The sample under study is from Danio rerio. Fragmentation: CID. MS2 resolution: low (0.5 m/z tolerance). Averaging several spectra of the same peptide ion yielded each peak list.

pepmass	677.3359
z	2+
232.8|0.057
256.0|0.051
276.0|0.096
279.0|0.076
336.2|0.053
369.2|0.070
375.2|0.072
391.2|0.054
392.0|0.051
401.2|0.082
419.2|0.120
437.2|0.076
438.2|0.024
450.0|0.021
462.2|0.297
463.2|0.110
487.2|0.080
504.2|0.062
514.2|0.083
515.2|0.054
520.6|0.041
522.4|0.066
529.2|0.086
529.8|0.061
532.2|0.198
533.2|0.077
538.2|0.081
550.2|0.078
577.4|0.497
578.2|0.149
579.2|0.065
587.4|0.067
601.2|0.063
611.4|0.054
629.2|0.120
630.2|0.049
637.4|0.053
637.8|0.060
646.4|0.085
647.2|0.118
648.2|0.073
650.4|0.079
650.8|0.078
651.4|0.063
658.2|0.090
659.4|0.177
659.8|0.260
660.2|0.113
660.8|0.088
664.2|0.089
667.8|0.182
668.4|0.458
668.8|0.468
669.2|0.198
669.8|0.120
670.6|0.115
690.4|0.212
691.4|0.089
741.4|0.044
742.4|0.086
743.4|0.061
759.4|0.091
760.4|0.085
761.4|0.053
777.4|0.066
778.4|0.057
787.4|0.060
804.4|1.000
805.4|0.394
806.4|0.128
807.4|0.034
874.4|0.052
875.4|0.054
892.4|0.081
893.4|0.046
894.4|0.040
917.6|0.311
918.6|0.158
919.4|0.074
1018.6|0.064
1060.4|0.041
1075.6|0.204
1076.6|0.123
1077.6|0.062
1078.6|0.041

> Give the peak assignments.
276.0: y2 +TR, 375.2: y3 +V, 462.2: y4 +S, 577.4: y5 +D, 690.4: y6 +L, 804.4: y7 +N, 917.6: y8 +I, 1018.6: y9 +T, 1075.6: y10 +G, 279.0: b2 +YD, 336.2: b3 +G, 437.2: b4 +T, 550.2: b5 +I, 664.2: b6 +N, 777.4: b7 +L, 892.4: b8 +D, 787.4: y7-NH3, 419.2: b4-H2O, 532.2: b5-H2O, 646.4: b6-H2O, 647.2: b6-NH3, 759.4: b7-H2O, 874.4: b8-H2O, 875.4: b8-NH3, 522.4: a5, 668.4: p-H2O++, 438.2: b4 isotope, 463.2: y4 isotope, 533.2: b5-H2O isotope, 691.4: y6 isotope, 805.4: y7 isotope, 893.4: b8 isotope, 918.6: y8 isotope, 1076.6: y10 isotope

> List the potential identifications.
YDGTINLDSVTR, very high

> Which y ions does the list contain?
y2, y3, y4, y5, y6, y7, y8, y9 and y10.

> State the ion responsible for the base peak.
The m/z 804.4 peak is y7, meaning the last 7 residues (NLDSVTR), charge 1+.

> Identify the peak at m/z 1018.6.
At m/z 1018.6 the ion is y9, which denotes the last 9 residues (TINLDSVTR), charge 1+.